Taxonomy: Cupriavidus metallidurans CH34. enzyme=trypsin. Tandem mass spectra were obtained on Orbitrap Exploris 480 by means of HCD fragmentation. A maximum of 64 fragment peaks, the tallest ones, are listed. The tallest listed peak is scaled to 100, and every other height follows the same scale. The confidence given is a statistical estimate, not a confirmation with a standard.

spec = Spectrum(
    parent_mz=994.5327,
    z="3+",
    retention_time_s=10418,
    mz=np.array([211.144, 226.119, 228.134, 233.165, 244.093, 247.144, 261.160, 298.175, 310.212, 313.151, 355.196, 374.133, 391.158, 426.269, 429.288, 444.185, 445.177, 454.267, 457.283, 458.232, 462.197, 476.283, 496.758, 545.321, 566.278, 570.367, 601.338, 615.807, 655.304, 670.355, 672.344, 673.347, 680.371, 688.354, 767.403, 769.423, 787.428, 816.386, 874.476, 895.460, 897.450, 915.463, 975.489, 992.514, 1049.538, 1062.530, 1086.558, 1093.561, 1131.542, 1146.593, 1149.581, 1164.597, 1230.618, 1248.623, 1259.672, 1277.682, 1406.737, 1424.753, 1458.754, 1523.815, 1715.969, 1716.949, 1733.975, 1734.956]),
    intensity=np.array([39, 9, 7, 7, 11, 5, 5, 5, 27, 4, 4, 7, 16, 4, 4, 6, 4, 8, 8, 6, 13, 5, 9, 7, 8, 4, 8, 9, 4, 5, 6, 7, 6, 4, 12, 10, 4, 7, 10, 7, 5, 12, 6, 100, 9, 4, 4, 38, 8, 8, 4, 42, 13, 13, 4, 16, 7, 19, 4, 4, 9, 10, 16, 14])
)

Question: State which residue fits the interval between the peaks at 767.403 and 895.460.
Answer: It works out to 128.057, which fits glutamine (Q) (residue mass 128.059).

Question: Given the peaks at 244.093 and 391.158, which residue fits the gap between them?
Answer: That is a gap of 147.065, so it matches phenylalanine (F) (residue mass 147.068).

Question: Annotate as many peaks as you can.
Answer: [(476.283, "y4"), (680.371, "y6"), (767.403, "y7"), (895.460, "y8"), (992.514, "y9"), (496.758, "y9(2+)"), (1093.561, "y10"), (1164.597, "y11"), (1277.682, "y12"), (1424.753, "y13"), (1523.815, "y14"), (1733.975, "y16"), (244.093, "b2"), (391.158, "b3"), (462.197, "b4"), (816.386, "b8"), (915.463, "b9"), (1062.530, "b10"), (1248.623, "b12"), (1458.754, "b14"), (975.489, "y9-NH3"), (1146.593, "y11-H2O"), (1259.672, "y12-H2O"), (1406.737, "y13-H2O"), (1716.949, "y16-NH3"), (374.133, "b3-NH3"), (444.185, "b4-H2O"), (445.177, "b4-NH3"), (655.304, "b6-NH3"), (897.450, "b9-H2O"), (1131.542, "b11-H2O"), (1230.618, "b12-H2O"), (211.144, "int. PI"), (226.119, "int. PQ"), (233.165, "int. FL-CO"), (247.144, "int. VF"), (261.160, "int. FL"), (298.175, "int. PIS"), (310.212, "int. VPL"), (313.151, "int. PQS"), (355.196, "int. PISG"), (454.267, "int. PISGV"), (457.283, "int. PLVF"), (570.367, "int. PLVFL"), (601.338, "int. PISGVF")]

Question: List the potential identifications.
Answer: QDFAPISGVFSVPLVFLATPQSGFTSLR
Conf.: 99%

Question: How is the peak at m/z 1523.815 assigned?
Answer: The signal at m/z 1523.815 is annotated y14: the last 14 residues (VFLATPQSGFTSLR), charge 1+.

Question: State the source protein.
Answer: Extra-cytoplasmic Solute Receptor (bug, Q1LIR8), residues 122 to 149.